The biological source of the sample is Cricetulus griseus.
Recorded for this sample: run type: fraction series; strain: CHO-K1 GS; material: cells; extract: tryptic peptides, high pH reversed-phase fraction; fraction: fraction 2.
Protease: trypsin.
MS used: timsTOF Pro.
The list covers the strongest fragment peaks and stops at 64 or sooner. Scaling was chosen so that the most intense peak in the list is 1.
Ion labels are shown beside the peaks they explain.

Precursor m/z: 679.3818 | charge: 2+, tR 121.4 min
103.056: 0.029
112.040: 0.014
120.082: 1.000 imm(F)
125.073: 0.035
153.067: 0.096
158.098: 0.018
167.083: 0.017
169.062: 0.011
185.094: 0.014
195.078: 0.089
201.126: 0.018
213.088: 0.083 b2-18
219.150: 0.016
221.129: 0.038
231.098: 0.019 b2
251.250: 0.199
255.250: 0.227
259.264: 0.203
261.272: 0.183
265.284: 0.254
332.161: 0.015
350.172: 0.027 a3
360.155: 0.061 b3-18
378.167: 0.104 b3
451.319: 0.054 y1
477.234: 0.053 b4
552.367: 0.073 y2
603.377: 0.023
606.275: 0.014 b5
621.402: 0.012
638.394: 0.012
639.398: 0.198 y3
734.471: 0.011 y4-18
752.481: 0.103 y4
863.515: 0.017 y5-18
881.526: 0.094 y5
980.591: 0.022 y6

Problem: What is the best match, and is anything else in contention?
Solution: (ac)-STFVELSTK(tmtpro) (very high, 99%)

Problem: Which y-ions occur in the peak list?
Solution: y1, y2, y3, y4, y5 and y6.

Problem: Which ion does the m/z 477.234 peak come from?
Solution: The signal at m/z 477.234 is annotated b4: the first 4 residues (STFV), charge 1+.

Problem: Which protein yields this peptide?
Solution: Aldose reductase-related protein 2 (AKR1B8, O08782), residues 2 to 10.